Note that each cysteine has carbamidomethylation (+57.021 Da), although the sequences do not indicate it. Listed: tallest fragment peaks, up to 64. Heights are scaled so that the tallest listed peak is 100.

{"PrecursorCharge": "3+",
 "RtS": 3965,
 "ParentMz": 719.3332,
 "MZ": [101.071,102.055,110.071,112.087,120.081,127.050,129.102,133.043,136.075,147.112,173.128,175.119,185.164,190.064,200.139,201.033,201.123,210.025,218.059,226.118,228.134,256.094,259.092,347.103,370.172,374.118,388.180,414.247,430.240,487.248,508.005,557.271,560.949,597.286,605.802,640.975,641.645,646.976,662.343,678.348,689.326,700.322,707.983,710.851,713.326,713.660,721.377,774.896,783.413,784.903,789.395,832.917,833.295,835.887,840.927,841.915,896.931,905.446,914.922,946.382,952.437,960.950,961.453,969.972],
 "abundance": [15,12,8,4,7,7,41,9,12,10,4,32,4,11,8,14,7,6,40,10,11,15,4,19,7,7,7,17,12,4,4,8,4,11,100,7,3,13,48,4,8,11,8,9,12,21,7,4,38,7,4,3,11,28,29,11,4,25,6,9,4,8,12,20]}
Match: GCEEDKNLPSGYGYRPASR
Confidence in the match: very high
Formula: C90H138N28O32S
Monoisotopic mass: 2154.9753 Da
Precursor error: +1.2 ppm
Intensity explained: 63%
Backbone bonds with an ion: 10 of 18
Protein: Inositol hexakisphosphate and diphosphoinositol-pentakisphosphate kinase 2 (PPIP5K2, O43314)
Residues: 899-917
Taxon: Homo sapiens
Precursor neutral mass: 2154.978 Da
Explained peaks:
- 175.119: y1
- 430.240: y4
- 557.271: y10^2
- 605.802: y11^2
- 662.343: y12^2
- 783.413: y14^2
- 840.927: y15^2
- 905.446: y16^2
- 969.972: y17^2
- 700.322: y18^3
- 218.059: b2
- 347.103: b3
- 946.382: b8
- 789.395: y7-NH3
- 597.286: y11-NH3^2
- 710.851: y13-NH3^2
- 774.896: y14-NH3^2
- 896.931: y16-NH3^2
- 961.453: y17-NH3^2
- 190.064: a2
- 713.326: precursor-H2O^3
- 713.660: precursor-NH3^3
- 200.139: int. NL-CO
- 228.134: int. NL
- 259.092: int. EE
- 374.118: int. EED
- 102.055: immonium E
- 112.087: immonium R-NH3
- 133.043: immonium C(cam)
- 136.075: immonium Y

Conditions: Origin (species): Homo sapiens. The sample: strain: primary erythroid progenitor (CFU-E) cells; material: whole cell lysate; clinical group: healthy donor; treatment: unstimulated, growth factor deprived; method: label-free LC-MS/MS, Q Exactive. Proteolysis was carried out with trypsin. Fragmentation by HCD.